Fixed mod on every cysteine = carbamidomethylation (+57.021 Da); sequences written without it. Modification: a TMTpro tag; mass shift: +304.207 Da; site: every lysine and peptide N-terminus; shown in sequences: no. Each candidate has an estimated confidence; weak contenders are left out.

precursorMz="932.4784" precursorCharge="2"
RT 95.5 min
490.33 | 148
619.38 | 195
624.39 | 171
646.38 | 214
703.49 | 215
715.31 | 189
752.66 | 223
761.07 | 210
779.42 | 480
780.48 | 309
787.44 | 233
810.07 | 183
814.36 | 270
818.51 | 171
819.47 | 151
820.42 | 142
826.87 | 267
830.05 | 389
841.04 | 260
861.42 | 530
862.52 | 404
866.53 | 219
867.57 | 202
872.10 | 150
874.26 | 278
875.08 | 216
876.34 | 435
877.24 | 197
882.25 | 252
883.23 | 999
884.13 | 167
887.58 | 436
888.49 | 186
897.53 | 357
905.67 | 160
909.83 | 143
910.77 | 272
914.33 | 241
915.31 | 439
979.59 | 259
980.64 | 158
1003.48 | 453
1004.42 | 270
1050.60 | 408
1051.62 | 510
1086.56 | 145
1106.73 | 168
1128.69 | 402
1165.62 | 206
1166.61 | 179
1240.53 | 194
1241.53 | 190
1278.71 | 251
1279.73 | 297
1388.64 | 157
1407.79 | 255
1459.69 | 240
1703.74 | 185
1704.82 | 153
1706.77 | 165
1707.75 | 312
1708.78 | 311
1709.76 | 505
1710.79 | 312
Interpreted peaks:
mz,ion
490.33,y(4)
619.38,y(5)
861.42,y(7)
1240.53,y(10)
624.39,b(3)
787.44,b(4)
1003.48,b(6)
1004.42,b(6) 13C
1241.53,y(10) 13C
Possible identities:
1. TAFYTDLEEALMR - good, 90%
Molecular formula: C77[13C]7H131N17[15N]2O26S | Calculated mass: 1862.9409 Da | Precursor error: +0.7 ppm | Matched intensity: 14% | Bond coverage: 5 of 12 | Neutral mass: 1862.942 Da | Order taken from the database: T1-F3, T5-D6, L7-E8, A10-R13

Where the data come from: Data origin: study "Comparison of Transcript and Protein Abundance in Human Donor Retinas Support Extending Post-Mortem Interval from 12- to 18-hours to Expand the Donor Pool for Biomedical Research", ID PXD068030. The material is from Homo sapiens. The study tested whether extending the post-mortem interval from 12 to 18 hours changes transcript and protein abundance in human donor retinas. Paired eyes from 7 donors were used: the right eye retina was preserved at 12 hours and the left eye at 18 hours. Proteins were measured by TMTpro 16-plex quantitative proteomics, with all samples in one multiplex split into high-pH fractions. Experimental condition: material: retina (macular punch inferior to fovea); mixed in multiplex: post-mortem interval 12 h and 18 h, 7 donors; fraction: high pH fraction 25% acetonitrile. Proteins were cut into peptides with trypsin. These are CID spectra acquired on Orbitrap Eclipse. Fragment m/z values are accurate only to about 0.5.